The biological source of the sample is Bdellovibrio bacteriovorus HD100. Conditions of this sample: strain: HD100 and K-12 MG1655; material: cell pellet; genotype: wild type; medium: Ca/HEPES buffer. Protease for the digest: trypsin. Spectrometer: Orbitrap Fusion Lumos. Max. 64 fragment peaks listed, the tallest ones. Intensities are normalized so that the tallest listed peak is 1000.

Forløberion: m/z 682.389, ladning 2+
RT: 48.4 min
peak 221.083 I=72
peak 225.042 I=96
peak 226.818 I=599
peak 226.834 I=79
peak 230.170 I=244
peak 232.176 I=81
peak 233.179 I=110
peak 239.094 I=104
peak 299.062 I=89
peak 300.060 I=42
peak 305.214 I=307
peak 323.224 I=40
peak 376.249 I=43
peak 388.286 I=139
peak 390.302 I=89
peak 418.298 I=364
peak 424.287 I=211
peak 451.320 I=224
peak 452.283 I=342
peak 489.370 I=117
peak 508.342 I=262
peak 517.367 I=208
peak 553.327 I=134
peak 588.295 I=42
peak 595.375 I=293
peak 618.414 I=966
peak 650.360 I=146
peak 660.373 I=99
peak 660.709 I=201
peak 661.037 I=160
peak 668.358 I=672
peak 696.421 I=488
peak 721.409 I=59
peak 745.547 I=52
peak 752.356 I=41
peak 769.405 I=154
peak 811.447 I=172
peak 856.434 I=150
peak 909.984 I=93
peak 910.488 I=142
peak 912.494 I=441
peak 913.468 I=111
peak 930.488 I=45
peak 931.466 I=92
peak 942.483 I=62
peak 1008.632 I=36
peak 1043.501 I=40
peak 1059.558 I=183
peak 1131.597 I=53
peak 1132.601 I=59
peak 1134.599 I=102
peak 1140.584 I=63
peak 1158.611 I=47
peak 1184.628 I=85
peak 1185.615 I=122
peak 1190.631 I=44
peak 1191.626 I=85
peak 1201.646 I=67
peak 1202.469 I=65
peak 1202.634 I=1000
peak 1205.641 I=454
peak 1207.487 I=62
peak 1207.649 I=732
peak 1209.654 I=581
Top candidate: (tmtpro)-FTDTSGK(tmtpro), probability 99%
Theoretical neutral mass: 1362.7640 Da
Explained intensity: 31%
Protein: PorV/PorQ family protein (Bd3141, Q6MIL4)
Organism: Bdellovibrio bacteriovorus
Order not fixed by the main ion series: none
Fragment annotation:
peak 221.083 I=72 unassigned
peak 225.042 I=96 unassigned
peak 226.818 I=599 unassigned
peak 226.834 I=79 unassigned
peak 230.170 I=244 unassigned
peak 232.176 I=81 unassigned
peak 233.179 I=110 unassigned
peak 239.094 I=104 unassigned
peak 299.062 I=89 unassigned
peak 300.060 I=42 unassigned
peak 305.214 I=307 whole tag
peak 323.224 I=40 unassigned
peak 376.249 I=43 unassigned
peak 388.286 I=139 unassigned
peak 390.302 I=89 unassigned
peak 418.298 I=364 unassigned
peak 424.287 I=211 a1
peak 451.320 I=224 y1
peak 452.283 I=342 b1
peak 489.370 I=117 unassigned
peak 508.342 I=262 y2
peak 517.367 I=208 unassigned
peak 553.327 I=134 b2
peak 588.295 I=42 unassigned
peak 595.375 I=293 y3
peak 618.414 I=966 unassigned
peak 650.360 I=146 unassigned
peak 660.373 I=99 unassigned
peak 660.709 I=201 unassigned
peak 661.037 I=160 unassigned
peak 668.358 I=672 b3
peak 696.421 I=488 y4
peak 721.409 I=59 unassigned
peak 745.547 I=52 unassigned
peak 752.356 I=41 unassigned
peak 769.405 I=154 b4
peak 811.447 I=172 y5
peak 856.434 I=150 b5
peak 909.984 I=93 unassigned
peak 910.488 I=142 unassigned
peak 912.494 I=441 y6
peak 913.468 I=111 unassigned
peak 930.488 I=45 unassigned
peak 931.466 I=92 unassigned
peak 942.483 I=62 unassigned
peak 1008.632 I=36 unassigned
peak 1043.501 I=40 unassigned
peak 1059.558 I=183 unassigned
peak 1131.597 I=53 unassigned
peak 1132.601 I=59 unassigned
peak 1134.599 I=102 unassigned
peak 1140.584 I=63 unassigned
peak 1158.611 I=47 unassigned
peak 1184.628 I=85 unassigned
peak 1185.615 I=122 unassigned
peak 1190.631 I=44 unassigned
peak 1191.626 I=85 unassigned
peak 1201.646 I=67 unassigned
peak 1202.469 I=65 unassigned
peak 1202.634 I=1000 unassigned
peak 1205.641 I=454 unassigned
peak 1207.487 I=62 unassigned
peak 1207.649 I=732 unassigned
peak 1209.654 I=581 unassigned